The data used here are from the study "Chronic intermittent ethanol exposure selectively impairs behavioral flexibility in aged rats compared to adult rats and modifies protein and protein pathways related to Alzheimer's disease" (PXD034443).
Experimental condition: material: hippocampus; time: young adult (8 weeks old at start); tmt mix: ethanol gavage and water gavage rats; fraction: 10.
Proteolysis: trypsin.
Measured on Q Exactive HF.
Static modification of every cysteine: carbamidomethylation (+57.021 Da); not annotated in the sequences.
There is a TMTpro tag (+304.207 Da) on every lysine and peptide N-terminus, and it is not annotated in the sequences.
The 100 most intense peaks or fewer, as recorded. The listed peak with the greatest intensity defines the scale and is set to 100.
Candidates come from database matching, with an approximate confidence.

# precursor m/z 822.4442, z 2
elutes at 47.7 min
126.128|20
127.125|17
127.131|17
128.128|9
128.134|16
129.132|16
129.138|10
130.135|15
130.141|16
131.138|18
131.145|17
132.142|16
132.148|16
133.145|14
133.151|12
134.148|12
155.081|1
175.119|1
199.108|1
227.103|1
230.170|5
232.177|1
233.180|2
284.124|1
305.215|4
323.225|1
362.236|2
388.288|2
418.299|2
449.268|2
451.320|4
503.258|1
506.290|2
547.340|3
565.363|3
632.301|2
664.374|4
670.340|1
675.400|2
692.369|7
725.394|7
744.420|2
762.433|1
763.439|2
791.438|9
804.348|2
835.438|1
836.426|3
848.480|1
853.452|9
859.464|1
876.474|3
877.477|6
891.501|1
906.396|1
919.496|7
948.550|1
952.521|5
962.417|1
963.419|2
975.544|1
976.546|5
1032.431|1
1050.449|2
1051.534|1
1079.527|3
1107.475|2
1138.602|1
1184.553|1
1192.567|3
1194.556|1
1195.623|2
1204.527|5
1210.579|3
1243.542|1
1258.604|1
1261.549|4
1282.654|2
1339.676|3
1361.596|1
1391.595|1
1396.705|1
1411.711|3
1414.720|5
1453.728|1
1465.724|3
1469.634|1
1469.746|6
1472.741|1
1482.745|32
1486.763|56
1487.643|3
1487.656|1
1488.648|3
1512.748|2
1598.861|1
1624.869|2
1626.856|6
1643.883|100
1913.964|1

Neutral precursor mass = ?
Evaluating 2 × (m/z − 1.00728) gives 1642.874 Da.

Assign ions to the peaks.
ion	m/z
reporter ion	126.128
reporter ion	127.125
reporter ion	127.131
reporter ion	128.128
reporter ion	128.134
reporter ion	129.132
reporter ion	129.138
reporter ion	130.135
reporter ion	130.141
reporter ion	131.138
reporter ion	131.145
reporter ion	132.142
reporter ion	132.148
reporter ion	133.145
reporter ion	133.151
reporter ion	134.148
cleaved tag	305.215
b1	362.236
b2	449.268
y1	451.320
b3	506.290
y2	565.363
a4	664.374
b4	692.369
y3	725.394
a5	763.439
b5	791.438
y4-H2O	835.438
y4-NH3	836.426
y4	853.452
a6	891.501
b6	919.496
y5	952.521
a7	1051.534
b7	1079.527
y6	1138.602
y7	1195.623
y8	1282.654
precursor	1643.883

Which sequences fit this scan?
GSGWVQCNK
Conf.: 99%
Competing matches: none
Likely co-fragmented peptide: LEQSNVPEGPGSGTGDESSGPR, 3+, precursor 821.06. Ions: y1 175.119, y5 503.258, b2 547.340, y6 632.301, b3 675.400, b4 762.433, y8 804.348, b5 876.474, y10 962.417, b6 975.544